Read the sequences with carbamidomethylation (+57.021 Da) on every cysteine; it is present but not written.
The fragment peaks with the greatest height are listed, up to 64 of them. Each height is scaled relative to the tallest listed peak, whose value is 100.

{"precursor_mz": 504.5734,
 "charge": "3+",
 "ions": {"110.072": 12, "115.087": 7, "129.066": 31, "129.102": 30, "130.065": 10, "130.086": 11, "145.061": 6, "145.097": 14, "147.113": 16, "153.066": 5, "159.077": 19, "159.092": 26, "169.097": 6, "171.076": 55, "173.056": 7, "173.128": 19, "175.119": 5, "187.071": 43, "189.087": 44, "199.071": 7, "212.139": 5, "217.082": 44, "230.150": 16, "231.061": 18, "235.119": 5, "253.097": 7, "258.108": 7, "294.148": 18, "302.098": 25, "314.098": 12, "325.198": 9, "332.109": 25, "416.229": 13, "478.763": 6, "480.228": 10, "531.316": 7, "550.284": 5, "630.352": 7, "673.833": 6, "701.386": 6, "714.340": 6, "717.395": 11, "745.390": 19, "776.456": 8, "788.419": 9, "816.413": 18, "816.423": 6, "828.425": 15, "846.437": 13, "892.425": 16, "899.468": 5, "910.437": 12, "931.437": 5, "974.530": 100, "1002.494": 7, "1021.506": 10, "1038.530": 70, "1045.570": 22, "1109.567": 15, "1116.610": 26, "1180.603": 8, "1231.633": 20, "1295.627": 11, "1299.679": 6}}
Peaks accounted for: 110.072 = immonium H; 129.102 = y1-H2O+; 130.086 = y1-NH3+; 147.113 = y1+; 159.092 = immonium W; 189.087 = a2+; 199.071 = b2-H2O+; 217.082 = b2+; 230.150 = y2-CH4SO+; 258.108 = DAA internal; 294.148 = y2+; 302.098 = DDA internal; 314.098 = b3-H2O+; 325.198 = PAR internal; 332.109 = b3+; 416.229 = y3-CH4SO+; 480.228 = y3+; 714.340 = y5+; 745.390 = PARPHW internal; 974.530 = y8-CH4SO+; 1021.506 = y8-NH3+; 1038.530 = y8+; 1045.570 = y9-CH4SO+; 1109.567 = y9+; 1116.610 = y10-CH4SO+; 1180.603 = y10+; 1231.633 = y11-CH4SO+; 1295.627 = y11+
Proposed sequence: TDDAAPARPHWM(ox)K (very high)
PTMs: oxidation on M12 | Theoretical neutral mass: 1510.6987 Da | Mass error: -0.2 ppm | Matched intensity: 59% | Backbone bonds with an ion: 8 of 12 | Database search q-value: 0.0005 | Organism: Spodoptera frugiperda | Order not fixed by the main ion series: T1-D2, P6-R8, P9-H10

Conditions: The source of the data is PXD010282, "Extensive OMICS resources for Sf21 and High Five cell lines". Species in the dataset: Spodoptera frugiperda and Trichoplusia ni. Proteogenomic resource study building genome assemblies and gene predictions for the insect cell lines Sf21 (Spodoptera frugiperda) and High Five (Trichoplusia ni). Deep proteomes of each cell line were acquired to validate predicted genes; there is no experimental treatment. Conditions of this sample: strain: Sf21; material: cells; extract: tryptic peptides, high pH reversed-phase prefractionated; method: MaxQuant Andromeda peak list, HCD FTMS. The protein sample was treated with trypsin for digestion. Fragment peaks have been charge-reduced to 1+ wherever their charge could be determined.